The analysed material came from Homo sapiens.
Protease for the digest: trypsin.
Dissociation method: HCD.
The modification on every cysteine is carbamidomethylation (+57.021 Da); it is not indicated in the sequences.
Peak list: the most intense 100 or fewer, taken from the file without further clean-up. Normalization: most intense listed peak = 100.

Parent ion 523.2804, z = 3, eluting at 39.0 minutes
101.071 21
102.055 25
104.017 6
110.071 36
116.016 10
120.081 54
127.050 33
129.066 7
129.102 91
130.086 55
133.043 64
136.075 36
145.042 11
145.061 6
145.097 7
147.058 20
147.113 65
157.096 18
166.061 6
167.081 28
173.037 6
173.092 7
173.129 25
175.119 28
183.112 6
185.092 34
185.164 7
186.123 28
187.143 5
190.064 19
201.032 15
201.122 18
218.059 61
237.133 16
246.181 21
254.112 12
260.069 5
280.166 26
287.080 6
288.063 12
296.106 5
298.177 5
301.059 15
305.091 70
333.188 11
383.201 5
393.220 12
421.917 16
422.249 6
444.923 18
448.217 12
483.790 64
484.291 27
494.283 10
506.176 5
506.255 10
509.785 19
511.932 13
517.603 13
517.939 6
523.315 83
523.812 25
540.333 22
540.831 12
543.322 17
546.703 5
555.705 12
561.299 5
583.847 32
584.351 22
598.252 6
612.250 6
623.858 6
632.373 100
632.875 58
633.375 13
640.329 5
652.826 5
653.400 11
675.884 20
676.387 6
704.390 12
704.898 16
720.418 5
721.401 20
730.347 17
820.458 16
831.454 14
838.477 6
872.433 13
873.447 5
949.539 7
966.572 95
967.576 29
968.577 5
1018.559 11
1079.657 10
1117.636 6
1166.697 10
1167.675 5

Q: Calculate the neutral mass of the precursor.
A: 1566.819 Da. Working: subtract the proton mass 1.00728 from the m/z, then multiply by 3.

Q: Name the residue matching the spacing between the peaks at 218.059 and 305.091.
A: The match is serine (S): gap 87.032, residue mass 87.032.

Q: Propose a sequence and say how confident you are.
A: CGSPSLPERPLQVK [firm]

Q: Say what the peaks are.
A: 632.373 (y11²⁺), 966.572 (y8), 129.102 (y1-H2O), 305.091 (b3), 147.113 (y1), 133.043 (a1), 483.790 (y8²⁺), 218.059 (b2), 632.875 (y11²⁺ isotope), 130.086 (y1-NH3), 185.092 (internal SP), 127.050 (internal GS-H2O), 583.847 (y10²⁺), 967.576 (y8 isotope), 167.081 (internal SP-H2O), 484.291 (y8²⁺ isotope), 280.166 (internal PSL-H2O), 102.055 (imm(E)), 173.129 (internal SL-CO), 584.351 (y10²⁺ isotope), 540.333 (y9²⁺), 246.181 (y2), 101.071 (imm(Q)), 675.884 (y12²⁺), 721.401 (internal PERPLQ), 190.064 (a2), 201.122 (internal SL), 157.096 (internal SP-CO), 421.917 (y11³⁺), 517.603 (precursor-NH3³⁺), 633.375 (y11²⁺ 2nd isotope), 540.831 (y9²⁺ isotope), 1079.657 (y9), 1166.697 (y10), 949.539 (y8-NH3), 676.387 (y12²⁺ isotope), 287.080 (b3-H2O), 517.939 (precursor-NH3³⁺ isotope), 183.112 (internal SL-H2O), 145.061 (internal GS), 422.249 (y11³⁺ isotope), 623.858 (y11-NH3²⁺), 652.826 (b12-H2O²⁺), 968.577 (y8 2nd isotope), 383.201 (internal PER), 298.177 (internal PSL)